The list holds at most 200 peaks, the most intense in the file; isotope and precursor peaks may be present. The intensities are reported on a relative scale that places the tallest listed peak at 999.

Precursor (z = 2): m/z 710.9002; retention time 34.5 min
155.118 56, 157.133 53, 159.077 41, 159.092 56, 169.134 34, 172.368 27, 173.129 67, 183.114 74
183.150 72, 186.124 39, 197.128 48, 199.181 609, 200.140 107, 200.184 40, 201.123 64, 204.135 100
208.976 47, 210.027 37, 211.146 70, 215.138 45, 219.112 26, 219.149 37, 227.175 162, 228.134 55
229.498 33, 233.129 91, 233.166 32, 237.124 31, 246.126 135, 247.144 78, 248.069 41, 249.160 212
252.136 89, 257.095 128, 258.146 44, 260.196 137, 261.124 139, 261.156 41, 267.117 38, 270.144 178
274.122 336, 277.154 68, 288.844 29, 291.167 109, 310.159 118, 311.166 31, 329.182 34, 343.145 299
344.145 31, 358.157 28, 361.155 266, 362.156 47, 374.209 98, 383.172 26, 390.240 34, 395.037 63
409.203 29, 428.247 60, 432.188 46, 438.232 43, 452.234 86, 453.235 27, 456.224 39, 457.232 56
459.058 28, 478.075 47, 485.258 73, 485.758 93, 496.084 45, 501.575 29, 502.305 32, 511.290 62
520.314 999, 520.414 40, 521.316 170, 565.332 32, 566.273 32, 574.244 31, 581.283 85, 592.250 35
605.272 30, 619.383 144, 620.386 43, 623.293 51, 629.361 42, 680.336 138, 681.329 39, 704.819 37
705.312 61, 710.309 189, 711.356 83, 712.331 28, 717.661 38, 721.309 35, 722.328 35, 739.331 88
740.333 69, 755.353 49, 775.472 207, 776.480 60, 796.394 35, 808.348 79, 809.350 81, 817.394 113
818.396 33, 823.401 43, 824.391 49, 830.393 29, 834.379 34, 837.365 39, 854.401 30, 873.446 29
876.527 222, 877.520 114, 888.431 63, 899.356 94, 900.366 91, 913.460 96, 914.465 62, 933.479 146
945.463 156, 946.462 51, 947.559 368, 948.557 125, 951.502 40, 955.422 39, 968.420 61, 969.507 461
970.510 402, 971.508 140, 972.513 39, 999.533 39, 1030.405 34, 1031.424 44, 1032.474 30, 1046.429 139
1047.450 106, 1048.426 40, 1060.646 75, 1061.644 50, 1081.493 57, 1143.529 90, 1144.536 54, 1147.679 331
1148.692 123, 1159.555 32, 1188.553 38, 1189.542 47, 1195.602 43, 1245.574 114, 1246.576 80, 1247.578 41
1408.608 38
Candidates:
* LC(cam)SIATGVVPYLK, 99%
Modified residues: carbamidomethylation on C2 | Monoisotopic mass: 1419.7796 Da | Precursor mass error: +4.4 ppm | Bonds covered: 8 of 12 | Neutral mass: 1419.786 Da | Order taken from the database: L1-C2, G7-V8, P10-Y11, L12-K13
Peaks accounted for: 246.126 a2, 258.146 internal-TGV, 260.196 y2, 274.122 b2, 329.182 internal-ATGV, 343.145 b3-H2O, 344.145 b3-H2O isotope, 361.155 b3, 362.156 b3 isotope, 374.209 internal-PYL, 456.224 b4-H2O, 502.305 y4-H2O, 520.314 y4, 521.316 y4 isotope, 565.332 y11-H2O²⁺, 619.383 y5, 620.386 y5 isotope, 775.472 y7, 776.480 y7 isotope, 876.527 y8, 947.559 y9, 948.557 y9 isotope, 1060.646 y10, 1061.644 y10 isotope, 1147.679 y11, 1148.692 y11 isotope

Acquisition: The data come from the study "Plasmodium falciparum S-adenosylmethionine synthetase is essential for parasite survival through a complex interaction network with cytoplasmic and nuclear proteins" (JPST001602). Conditions of this sample: organism: Plasmodium falciparum; strain: NF54; extract: streptavidin pull-down of biotinylated proteins; method: nanoLC-MS/MS Orbitrap Exploris 480 DDA positive mode. Cleaved with trypsin. Fragmentation | HCD.